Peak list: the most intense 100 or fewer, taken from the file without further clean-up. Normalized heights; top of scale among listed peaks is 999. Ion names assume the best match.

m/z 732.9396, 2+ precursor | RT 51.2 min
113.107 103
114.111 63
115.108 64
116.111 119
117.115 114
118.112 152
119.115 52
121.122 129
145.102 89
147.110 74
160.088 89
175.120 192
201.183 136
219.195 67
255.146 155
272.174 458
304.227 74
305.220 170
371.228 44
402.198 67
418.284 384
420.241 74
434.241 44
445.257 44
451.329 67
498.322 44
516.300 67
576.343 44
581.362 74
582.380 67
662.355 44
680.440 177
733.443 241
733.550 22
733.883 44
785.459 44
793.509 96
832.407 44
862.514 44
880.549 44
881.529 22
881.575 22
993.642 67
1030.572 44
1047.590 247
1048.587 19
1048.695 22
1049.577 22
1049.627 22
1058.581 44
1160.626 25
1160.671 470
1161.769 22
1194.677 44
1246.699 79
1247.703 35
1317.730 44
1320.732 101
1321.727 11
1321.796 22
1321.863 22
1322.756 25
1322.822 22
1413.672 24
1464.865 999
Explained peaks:
mz,ion
175.120,y1
272.174,y2
785.459,y7
1047.590,y9
581.362,b2
680.440,b3
793.509,b4
880.549,b5
993.642,b6
255.146,y2-NH3
1030.572,y9-NH3
113.107,tag reporter
114.111,tag reporter
115.108,tag reporter
116.111,tag reporter
117.115,tag reporter
118.112,tag reporter
119.115,tag reporter
121.122,tag reporter
1048.587,y9 isotope
ID: [iTRAQ8plex]-IYVISLAEPR (prob. 99%)
Mods: an iTRAQ 8-plex tag on the N-terminus; Elemental formula: C61[13C]7H113N16[15N]O18; Calculated mass: 1463.8655 Da; Mass error: -0.6 ppm; From protein: Aspartate--tRNA ligase, cytoplasmic (DARS1, P14868); Protein positions: 142-151; Taxon: Homo sapiens

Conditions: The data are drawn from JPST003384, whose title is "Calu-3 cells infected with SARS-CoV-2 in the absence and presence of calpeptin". This one is from Homo sapiens. Recorded for this sample: strain: Calu-3; material: cells. Proteolysis: trypsin. These spectra were measured on TripleTOF 5600.